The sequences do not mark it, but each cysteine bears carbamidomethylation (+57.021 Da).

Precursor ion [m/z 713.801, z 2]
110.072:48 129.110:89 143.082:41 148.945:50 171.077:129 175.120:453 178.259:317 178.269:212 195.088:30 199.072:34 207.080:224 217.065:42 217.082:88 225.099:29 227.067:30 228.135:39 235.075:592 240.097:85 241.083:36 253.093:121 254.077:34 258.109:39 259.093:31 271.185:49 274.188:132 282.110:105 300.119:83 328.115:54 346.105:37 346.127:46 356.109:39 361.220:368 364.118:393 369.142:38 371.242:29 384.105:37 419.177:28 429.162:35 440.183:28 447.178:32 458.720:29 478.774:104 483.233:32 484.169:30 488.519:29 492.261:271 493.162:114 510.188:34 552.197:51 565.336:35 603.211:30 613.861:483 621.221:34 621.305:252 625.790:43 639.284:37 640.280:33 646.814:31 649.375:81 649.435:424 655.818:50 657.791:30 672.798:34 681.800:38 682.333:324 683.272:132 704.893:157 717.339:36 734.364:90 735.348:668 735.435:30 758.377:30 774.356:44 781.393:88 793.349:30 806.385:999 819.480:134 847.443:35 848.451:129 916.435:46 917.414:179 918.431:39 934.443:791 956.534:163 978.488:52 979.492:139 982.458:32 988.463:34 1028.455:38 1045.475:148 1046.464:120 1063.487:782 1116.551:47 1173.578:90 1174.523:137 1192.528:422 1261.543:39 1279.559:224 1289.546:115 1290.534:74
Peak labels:
175.120,y1 +R
274.188,y2 +V
361.220,y3 +S
492.261,y4 +M
621.305,y5 +E
735.348,y6 +N
806.385,y7 +A
934.443,y8 +Q
1063.487,y9 +E
1192.528,y10 +E
1279.559,y11 +S
640.280,y11^2+
235.075,b2 +M[Oxidation]S
364.118,b3 +E
493.162,b4 +E
621.221,b5 +Q
717.339,y6-18
916.435,y8-18
917.414,y8-17
458.720,y8-18^2+
1045.475,y9-18
1046.464,y9-17
1174.523,y10-18
1261.543,y11-18
171.077,b2-64
217.065,b2-18
300.119,b3-64
346.105,b3-18
429.162,b4-64
603.211,b5-18
207.080,a2
681.800,precursor-64^2+
199.072,internal-SE-18
217.082,internal-SE
240.097,internal-EQ-18
241.083,internal-EE-18
258.109,internal-EQ
259.093,internal-EE
328.115,internal-SEE-18
346.127,internal-SEE
What it could be:
1. M[Oxidation]SEEQANEMSVR (confidence 0.99)
PTMs: oxidation on M1
Molecular formula: C54H91N17O24S2
Explained intensity: 62%
Backbone bonds with an ion: 11 of 11
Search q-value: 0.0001
Protein: Probable zinc protease protein (RHE_CH02964, Q2K605)
Location: 209-220
Protein's organism: Rhizobium etli

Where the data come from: This one is from Rhizobium etli CFN 42. The sample: strain: CFN42; material: free-living cells; setting: free-living culture; time: 6 h growth; medium: minimal medium with ammonium chloride and succinate. Proteins were cut into peptides with trypsin. Setup: LTQ, HCD.